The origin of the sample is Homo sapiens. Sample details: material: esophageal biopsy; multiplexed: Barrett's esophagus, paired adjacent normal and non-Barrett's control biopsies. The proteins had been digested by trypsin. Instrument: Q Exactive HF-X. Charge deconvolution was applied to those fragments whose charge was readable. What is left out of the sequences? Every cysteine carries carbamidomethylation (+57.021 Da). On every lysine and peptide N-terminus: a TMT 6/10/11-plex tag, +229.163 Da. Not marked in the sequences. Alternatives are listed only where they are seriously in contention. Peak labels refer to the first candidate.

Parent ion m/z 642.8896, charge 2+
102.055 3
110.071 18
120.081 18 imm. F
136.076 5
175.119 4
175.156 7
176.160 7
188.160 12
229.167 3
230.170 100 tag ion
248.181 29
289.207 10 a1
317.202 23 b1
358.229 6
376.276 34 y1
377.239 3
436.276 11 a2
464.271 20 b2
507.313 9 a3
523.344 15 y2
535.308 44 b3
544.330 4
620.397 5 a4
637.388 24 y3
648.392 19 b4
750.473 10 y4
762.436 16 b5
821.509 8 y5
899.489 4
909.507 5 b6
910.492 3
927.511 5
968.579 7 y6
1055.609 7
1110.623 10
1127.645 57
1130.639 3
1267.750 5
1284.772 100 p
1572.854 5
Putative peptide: SFAINFK
Confidence: 99%
Modified residues: only the fixed ones | Molecular formula: C56[13C]8H99N11[15N]2O14 | Calculated mass: 1283.7644 Da | Share of listed intensity explained: 71% | Backbone bonds with an ion: 6 of 6 | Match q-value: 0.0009 | Protein: Galectin-4 (LGALS4, P56470) | Species: Homo sapiens | Precursor neutral mass: 1283.765 Da